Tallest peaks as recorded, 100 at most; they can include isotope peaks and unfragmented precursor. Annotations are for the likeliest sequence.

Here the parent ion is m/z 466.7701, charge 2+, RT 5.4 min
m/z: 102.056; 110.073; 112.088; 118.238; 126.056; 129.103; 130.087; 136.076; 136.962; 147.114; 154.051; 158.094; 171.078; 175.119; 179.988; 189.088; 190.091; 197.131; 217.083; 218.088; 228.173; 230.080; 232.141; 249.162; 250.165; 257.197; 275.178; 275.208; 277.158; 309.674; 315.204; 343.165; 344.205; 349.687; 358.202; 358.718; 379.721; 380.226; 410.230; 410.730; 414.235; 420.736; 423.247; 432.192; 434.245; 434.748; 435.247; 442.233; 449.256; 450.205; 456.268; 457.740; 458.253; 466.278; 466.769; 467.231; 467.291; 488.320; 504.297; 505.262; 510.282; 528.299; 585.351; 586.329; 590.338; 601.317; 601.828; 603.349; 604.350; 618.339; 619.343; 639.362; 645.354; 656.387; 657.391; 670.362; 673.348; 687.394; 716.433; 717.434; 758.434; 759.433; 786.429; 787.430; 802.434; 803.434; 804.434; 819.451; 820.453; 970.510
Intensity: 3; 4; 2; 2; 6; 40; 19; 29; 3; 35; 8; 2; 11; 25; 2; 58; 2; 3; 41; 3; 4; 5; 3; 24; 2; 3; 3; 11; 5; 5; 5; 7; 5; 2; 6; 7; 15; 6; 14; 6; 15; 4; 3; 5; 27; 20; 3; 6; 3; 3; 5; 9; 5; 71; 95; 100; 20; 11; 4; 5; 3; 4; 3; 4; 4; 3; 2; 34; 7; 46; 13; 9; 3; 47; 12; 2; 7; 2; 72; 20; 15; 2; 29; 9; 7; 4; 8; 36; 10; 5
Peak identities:
| m/z | ion |
|---|---|
| 112.09 | R-NH3 immonium |
| 129.10 | y1-H2O |
| 130.09 | y1-NH3 |
| 136.08 | Y immonium |
| 147.11 | y1 |
| 249.16 | a2 |
| 250.17 | a2 13C |
| 277.16 | b2 |
| 309.67 | b5²⁺ |
| 315.20 | y3 |
| 349.69 | b6-NH3²⁺ |
| 358.20 | b6²⁺ |
| 410.23 | y7²⁺ |
| 410.73 | y7²⁺ 13C |
| 466.77 | prec²⁺ |
| 504.30 | b4 |
| 585.35 | y5 |
| 601.32 | b5-NH3 |
| 618.34 | b5 |
| 619.34 | b5 13C |
| 639.36 | y6-NH3 |
| 656.39 | y6 |
| 657.39 | y6 13C |
| 758.43 | a7 |
| 759.43 | a7 13C |
| 786.43 | b7 |
| 787.43 | b7 13C |
| 819.45 | y7 |
| 820.45 | y7 13C |
Sequence: LYARNPAK
Conf.: secure
PTMs: none; Chemical formula: C42H69N13O11; Monoisotopic mass: 931.5240 Da; Error: +1.8 ppm; Intensity explained: 41%; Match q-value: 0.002; Species: Acididesulfobacillus acetoxydans; Measured neutral mass: 931.526 Da

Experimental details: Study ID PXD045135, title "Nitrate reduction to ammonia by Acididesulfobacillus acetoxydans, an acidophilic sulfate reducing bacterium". The origin of the sample is Acididesulfobacillus acetoxydans. Acididesulfobacillus acetoxydans, an acidophilic sulfate reducer, was grown with nitrate or sulfate as electron acceptor to find enzymes of dissimilatory nitrate reduction to ammonium. Comparative proteomics of four biological replicates per condition was performed. The sample: strain: DSM 29876; material: cells; medium: anoxic basal medium with glycerol and yeast extract; time: mid-exponential phase; treatment: sulfate as electron acceptor (20 mM sulfate). Proteolysis was carried out with trypsin. Setup: Orbitrap Exploris 480, HCD.